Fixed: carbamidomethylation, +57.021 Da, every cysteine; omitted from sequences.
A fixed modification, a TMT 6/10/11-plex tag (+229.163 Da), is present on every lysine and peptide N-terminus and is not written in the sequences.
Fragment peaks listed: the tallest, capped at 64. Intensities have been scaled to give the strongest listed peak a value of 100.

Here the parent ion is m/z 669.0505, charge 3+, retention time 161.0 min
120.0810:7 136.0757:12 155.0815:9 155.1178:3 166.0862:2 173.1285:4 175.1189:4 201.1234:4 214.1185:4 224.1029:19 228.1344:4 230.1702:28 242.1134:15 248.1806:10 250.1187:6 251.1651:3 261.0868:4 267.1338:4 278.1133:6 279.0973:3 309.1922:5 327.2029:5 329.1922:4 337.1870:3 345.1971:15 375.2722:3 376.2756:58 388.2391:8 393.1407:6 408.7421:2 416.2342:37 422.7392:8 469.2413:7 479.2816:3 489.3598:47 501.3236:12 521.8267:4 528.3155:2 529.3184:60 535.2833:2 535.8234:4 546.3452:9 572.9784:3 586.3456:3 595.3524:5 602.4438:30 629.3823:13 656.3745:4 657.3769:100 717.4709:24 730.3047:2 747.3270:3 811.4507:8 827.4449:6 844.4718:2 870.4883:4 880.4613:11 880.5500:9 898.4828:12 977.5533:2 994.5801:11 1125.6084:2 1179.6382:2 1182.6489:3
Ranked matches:
#1 DAIQPGSINYDLLK (confident)
Elemental formula: C85[13C]8H151N19[15N]2O27; Calculated monoisotopic mass: 2004.1297 Da; Share of listed intensity explained: 79%; Cleavages seen: 12 of 13; Species: Homo sapiens; Termini: one end was not made by the enzyme
Identified fragments: 136.0757 = immonium Y | 155.0815 = int PG | 173.1285 = int SI-CO | 201.1234 = int SI | 224.1029 = int PGS-H2O | 228.1344 = int IN | 230.1702 = intact tag | 242.1134 = int PGS | 250.1187 = int NY-CO | 278.1133 = int NY | 279.0973 = int YD | 345.1971 = b1 | 376.2756 = y1 | 388.2391 = a2 | 393.1407 = int NYD | 416.2342 = b2 | 469.2413 = int PGSIN | 489.3598 = y2 | 501.3236 = a3 | 529.3184 = b3 | 602.4438 = y3 | 629.3823 = a4 | 657.3769 = b4 | 717.4709 = y4 | 811.4507 = b6 | 870.4883 = a7 | 898.4828 = b7 | 977.5533 = y6-NH3 | 994.5801 = y6 | 1125.6084 = b9

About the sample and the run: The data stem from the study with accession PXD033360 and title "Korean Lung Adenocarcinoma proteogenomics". Sampled organism(s): Homo sapiens. Recorded for this sample: material: lung tissue; clinical group: never-smoker lung adenocarcinoma without EGFR or ALK alteration; extract: tryptic peptides, high-pH reversed-phase fraction, global proteome; fraction: 18. Protease for the digest: trypsin. Setup: Q Exactive, HCD.